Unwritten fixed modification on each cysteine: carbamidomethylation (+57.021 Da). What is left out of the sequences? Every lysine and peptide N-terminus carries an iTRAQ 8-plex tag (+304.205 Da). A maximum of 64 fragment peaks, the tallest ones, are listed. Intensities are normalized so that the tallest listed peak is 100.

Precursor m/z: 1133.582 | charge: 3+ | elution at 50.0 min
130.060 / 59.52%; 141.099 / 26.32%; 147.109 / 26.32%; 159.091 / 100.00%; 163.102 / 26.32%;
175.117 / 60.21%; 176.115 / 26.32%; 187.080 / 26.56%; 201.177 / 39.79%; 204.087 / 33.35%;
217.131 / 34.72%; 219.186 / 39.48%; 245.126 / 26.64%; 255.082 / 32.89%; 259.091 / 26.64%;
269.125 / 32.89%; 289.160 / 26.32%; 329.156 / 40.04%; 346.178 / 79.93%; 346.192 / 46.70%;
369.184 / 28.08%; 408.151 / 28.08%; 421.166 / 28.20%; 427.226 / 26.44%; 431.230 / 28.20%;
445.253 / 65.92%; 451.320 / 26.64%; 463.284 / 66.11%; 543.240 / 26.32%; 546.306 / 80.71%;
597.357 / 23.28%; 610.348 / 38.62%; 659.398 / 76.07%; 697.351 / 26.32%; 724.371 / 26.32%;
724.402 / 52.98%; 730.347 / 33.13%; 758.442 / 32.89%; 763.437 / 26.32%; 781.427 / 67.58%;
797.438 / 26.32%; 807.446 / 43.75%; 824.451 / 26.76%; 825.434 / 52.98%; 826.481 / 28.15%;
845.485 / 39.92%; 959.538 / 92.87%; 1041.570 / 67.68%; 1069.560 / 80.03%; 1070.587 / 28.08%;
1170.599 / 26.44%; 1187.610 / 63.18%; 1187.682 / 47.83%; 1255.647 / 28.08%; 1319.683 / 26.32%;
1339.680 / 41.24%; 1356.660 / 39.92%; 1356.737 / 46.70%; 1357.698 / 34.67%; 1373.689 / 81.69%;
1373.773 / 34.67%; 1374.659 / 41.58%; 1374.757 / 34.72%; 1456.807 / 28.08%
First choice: SAFNTPFWTTNSGNPVWNNNSVLTVGNR [near certain]
Mods: only the fixed ones
Calculated monoisotopic mass: 3397.6747 Da
Share of listed intensity explained: 52%
Source protein: Catalase (Ahy_A08g037744, A0A445BRP0)
Stretches of unproven order: S1-A2, P6-F7, T9-V16, V22-L23
Fragment annotation: y1 +R (175.117), y2 +N (289.160), y3 +G (346.178), y4 +V (445.253), y5 +T (546.306), y7 +VL (758.442), y8 +S (845.485), y9 +N (959.538), y11 +NN (1187.610), y12 +W (1373.689), b2 +SA (463.284), b3 +F (610.348), b4 +N (724.402), b5 +T (825.434), b7 +PF (1069.560), b8 +W (1255.647), y3-NH3 (329.156), y11-NH3 (1170.599), y12-NH3 (1356.660), b5-H2O (807.446), b9-NH3 (1339.680), a5 (797.438), a7 (1041.570), internal PF (245.126), internal GNP (269.125), immonium W (159.091)

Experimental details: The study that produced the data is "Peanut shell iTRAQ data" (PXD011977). Origin (species): Arachis hypogaea. Peptides were produced with trypsin as the protease. Source instrument: TripleTOF 5600.